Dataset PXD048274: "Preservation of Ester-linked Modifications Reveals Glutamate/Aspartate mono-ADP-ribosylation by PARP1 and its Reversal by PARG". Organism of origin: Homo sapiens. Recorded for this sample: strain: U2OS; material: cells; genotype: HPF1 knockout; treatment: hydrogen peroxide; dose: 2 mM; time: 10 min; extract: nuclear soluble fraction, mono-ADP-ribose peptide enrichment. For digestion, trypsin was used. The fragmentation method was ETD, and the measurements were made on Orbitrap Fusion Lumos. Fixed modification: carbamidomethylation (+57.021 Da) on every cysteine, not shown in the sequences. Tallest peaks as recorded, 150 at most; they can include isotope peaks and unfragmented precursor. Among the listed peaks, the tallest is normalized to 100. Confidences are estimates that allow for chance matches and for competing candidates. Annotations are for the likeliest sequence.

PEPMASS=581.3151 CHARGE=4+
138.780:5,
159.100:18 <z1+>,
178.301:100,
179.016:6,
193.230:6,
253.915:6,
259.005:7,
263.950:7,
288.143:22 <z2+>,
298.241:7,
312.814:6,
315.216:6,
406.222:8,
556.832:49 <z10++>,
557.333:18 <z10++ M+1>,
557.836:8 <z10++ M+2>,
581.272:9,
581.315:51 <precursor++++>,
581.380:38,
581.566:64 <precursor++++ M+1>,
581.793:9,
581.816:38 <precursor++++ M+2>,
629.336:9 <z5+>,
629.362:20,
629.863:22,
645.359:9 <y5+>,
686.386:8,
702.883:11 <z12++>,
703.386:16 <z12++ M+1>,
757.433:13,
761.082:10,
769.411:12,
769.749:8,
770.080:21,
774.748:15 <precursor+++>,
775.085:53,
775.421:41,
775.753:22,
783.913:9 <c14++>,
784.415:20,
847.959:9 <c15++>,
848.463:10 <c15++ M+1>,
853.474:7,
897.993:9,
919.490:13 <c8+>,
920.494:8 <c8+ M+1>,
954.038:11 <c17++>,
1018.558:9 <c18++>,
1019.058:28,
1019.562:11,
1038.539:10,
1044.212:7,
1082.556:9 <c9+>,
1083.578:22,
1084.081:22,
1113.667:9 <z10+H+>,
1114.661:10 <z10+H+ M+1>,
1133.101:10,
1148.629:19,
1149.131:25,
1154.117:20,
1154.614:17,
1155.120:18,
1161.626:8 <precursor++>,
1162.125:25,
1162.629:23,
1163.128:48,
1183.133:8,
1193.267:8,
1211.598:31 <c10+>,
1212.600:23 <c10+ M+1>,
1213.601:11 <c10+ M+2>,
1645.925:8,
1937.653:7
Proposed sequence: ELEVMTAKYEGAKVKVLEER
Conf.: 0.90
Lower-ranked matches: none in contention
Calculated monoisotopic mass: 2321.2301 Da; Precursor error: +0.5 ppm; Share of listed intensity explained: 38%; Backbone bonds with an ion: 8 of 19; Source protein: Nuclear mitotic apparatus protein 1 (NUMA1, Q14980); Residues: 1504-1523; Protein's organism: Homo sapiens; Observed mass: 2321.231 Da